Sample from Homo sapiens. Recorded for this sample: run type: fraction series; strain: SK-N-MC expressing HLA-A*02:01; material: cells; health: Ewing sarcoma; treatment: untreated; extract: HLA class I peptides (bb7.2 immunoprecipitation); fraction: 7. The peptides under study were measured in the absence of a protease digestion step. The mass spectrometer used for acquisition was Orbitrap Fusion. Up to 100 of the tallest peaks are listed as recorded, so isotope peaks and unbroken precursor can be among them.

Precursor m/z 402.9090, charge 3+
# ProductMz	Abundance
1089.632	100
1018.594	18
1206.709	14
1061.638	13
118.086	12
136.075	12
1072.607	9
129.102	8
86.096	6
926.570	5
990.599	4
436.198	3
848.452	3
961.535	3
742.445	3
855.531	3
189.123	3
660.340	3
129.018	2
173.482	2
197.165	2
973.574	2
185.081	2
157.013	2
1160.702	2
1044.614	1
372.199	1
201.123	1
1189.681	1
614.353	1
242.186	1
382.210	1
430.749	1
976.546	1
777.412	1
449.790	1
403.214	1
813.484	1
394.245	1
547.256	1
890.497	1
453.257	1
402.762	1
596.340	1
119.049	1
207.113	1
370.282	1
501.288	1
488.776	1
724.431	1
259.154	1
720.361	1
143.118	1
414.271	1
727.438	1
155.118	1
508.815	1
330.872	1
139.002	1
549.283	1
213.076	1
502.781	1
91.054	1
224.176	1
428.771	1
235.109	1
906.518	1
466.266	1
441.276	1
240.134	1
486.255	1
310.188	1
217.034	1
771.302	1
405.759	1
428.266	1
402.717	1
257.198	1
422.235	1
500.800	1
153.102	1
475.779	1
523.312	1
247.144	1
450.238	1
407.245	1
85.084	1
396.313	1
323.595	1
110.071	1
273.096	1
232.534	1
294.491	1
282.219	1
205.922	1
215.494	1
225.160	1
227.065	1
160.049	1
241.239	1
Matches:
1. KLKKEDIYAV (secure)
Modifications: none; Precursor mass error: +2.6 ppm; Matched intensity: 72%; Protein: Heat shock 70 kDa protein 4 (HSPA4, P34932); Residues: 329-338; Organism: Homo sapiens; Measured neutral mass: 1205.705 Da
Fragment ions: {"118.086": "y1", "189.123": "y2", "242.186": "b2", "370.282": "b3", "742.445": "b6", "855.531": "b7", "428.266": "b7^2+", "1018.594": "b8", "1089.632": "b9", "224.176": "b2-H2O", "225.160": "b2-NH3", "724.431": "b6-H2O", "500.800": "b8-H2O^2+", "501.288": "b8-NH3^2+", "1072.607": "b9-NH3", "990.599": "a8", "1061.638": "a9", "1206.709": "parent", "207.113": "int YA-CO", "235.109": "int YA", "257.198": "int KK", "486.255": "int KEDI", "86.096": "Imm-L/I", "136.075": "Imm-Y"}